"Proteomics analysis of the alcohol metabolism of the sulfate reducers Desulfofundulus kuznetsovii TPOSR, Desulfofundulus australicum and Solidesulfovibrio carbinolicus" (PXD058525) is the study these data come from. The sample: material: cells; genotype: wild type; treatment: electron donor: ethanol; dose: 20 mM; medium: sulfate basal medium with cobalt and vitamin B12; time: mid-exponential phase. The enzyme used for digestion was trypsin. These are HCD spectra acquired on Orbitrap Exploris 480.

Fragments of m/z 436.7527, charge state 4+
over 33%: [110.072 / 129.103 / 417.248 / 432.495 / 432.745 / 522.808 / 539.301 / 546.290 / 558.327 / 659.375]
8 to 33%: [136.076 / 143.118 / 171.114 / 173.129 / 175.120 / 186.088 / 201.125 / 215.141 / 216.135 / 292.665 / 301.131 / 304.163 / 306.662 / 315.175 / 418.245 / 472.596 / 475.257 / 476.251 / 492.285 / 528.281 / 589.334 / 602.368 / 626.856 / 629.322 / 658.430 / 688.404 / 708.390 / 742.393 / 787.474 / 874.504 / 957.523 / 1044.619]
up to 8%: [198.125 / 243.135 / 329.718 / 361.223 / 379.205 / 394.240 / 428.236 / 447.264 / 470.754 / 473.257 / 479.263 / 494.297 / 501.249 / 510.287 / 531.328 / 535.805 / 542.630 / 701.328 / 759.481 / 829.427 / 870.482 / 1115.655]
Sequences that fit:
#1 KSLYHAGISKIEIER 0.99
Modified residues: none | Calculated monoisotopic mass: 1742.9679 Da | Explained intensity: 73% | Protein match: Small ribosomal subunit protein uS3 (rpsC, A0A4P6HMI5) | Measured neutral mass: 1742.982 Da | Order not fixed by the main ion series: none
Peak labels:
y4: 546.290
imm H: 110.072
y5: 659.375
y3: 417.248
prec-NH3^4+: 432.495
y14^3+: 539.301
y10^2+: 558.327
y9^2+: 522.808
prec-NH3^4+ iso1: 432.745
internal SL-CO: 173.129
b2: 216.135
y11^2+: 626.856
y1: 175.120
y12^2+: 708.390
imm Y: 136.076
b5-NH3^2+: 306.662
y7: 874.504
internal GI-CO: 143.118
b5^2+: 315.175
y4-H2O: 528.281
y12^3+: 472.596
y2: 304.163
b4: 492.285
internal IE-CO: 215.141
y6: 787.474
internal YH: 301.131
internal SL: 201.125
b9: 957.523
internal GI: 171.114
b4-NH3: 475.257
y9: 1044.619
b8: 870.482
internal IE: 243.135
y10: 1115.655
y6^2+: 394.240
b9-NH3^2+: 470.754
b9^2+: 479.263
b2-H2O: 198.125
y8^2+: 494.297
internal SLYH: 501.249
b7^2+: 379.205
y13^3+: 510.287